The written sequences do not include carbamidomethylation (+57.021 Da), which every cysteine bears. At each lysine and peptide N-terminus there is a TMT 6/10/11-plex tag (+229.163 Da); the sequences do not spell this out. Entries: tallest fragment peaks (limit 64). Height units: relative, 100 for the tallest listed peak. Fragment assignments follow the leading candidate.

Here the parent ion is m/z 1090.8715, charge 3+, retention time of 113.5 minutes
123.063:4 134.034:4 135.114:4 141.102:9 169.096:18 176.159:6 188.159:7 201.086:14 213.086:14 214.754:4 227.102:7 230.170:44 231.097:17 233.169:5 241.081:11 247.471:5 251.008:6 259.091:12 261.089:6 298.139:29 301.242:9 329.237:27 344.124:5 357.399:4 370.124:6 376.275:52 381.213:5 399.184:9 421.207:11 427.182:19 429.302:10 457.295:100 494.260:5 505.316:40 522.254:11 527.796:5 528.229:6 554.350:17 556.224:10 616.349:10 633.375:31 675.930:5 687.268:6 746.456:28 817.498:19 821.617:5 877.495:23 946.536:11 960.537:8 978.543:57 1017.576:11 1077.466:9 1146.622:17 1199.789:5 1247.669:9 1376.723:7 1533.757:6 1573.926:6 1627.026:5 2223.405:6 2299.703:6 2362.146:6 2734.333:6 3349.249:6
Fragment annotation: 141.10 int PA-CO; 169.10 int PA; 201.09 int AE; 213.09 int ET-H2O; 227.10 int PE; 230.17 whole tag; 231.10 int ET; 241.08 int EE-H2O; 259.09 int EE; 261.09 int EM; 298.14 int PAE; 301.24 a1+; 329.24 b1+; 376.28 y1+; 399.18 int ETPA; 421.21 int PPPE; 427.18 int PAEE; 429.30 a2+; 457.30 b2+; 505.32 y2+; 522.25 int PPPET; 554.35 b3+; 556.22 int PAEEE; 616.35 y3-NH3+; 633.38 y3+; 746.46 y4+; 817.50 y5+; 877.50 b6+; 946.54 y6+; 960.54 b7-H2O+; 978.54 b7+; 1017.58 y7+; 1146.62 b9+; 1247.67 y9+; 1533.76 b12+
Top hit: VQPPPETPAEEEMETETEAEALQEK [99%]
Formula: C134[13C]8H226N30[15N]2O53S; Theoretical neutral mass: 3269.5903 Da; Bonds covered: 15 of 24; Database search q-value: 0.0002; Order taken from the database: P4-E6, P8-A9, M13-E16, T17-E18

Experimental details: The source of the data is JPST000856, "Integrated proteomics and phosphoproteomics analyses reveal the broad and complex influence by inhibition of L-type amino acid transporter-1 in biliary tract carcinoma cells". The material is from Homo sapiens. enzyme=trypsin. Spectrometer: Q Exactive.